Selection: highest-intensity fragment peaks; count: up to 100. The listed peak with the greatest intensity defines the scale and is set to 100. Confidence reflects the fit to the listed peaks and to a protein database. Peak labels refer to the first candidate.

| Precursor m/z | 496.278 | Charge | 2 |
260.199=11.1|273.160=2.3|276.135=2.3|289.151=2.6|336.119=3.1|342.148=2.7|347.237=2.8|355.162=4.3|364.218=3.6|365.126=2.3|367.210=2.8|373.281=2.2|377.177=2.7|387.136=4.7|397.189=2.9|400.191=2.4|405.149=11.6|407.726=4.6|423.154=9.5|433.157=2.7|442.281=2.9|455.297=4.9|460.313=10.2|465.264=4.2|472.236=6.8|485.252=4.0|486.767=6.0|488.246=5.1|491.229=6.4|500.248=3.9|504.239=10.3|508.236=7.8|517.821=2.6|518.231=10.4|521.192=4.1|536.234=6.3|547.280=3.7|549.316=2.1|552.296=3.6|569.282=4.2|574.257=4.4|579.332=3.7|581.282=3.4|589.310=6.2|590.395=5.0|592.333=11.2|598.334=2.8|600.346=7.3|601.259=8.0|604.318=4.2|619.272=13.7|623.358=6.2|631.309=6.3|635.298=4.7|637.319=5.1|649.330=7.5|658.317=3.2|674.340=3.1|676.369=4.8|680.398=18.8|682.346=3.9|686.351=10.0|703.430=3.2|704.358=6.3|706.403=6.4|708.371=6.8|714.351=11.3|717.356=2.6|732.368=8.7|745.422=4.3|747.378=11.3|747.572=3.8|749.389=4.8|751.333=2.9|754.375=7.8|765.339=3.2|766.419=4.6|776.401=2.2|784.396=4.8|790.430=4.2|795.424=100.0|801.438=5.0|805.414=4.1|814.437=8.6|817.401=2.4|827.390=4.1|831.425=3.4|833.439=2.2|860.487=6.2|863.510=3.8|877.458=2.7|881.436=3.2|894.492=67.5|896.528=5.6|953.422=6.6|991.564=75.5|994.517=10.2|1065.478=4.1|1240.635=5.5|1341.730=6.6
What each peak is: 260.199 = y2 +LK | 373.281 = y3 +L | 460.313 = y4 +S | 680.398 = y6 +GY | 795.424 = y7 +D | 894.492 = y8 +V | 619.272 = b6 | 601.259 = b6-H2O | 714.351 = b7-H2O | 336.119 = int(DGY) | 423.154 = int(DGYS)
Putative peptide: PVDGYSLLK
Certainty: confident, 99%
Modifications: none | Formula: C46H74N10O14 | Explained intensity: 33% | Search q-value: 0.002 | Measured neutral mass: 990.541 Da

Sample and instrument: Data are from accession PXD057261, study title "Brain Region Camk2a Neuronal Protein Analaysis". Species of origin: Mus musculus. Conditions of this sample: extract: BONCAT-labelled protein enrichment (DBCO beads). The proteins were cleaved with trypsin. Mass spectrometer: timsTOF Pro.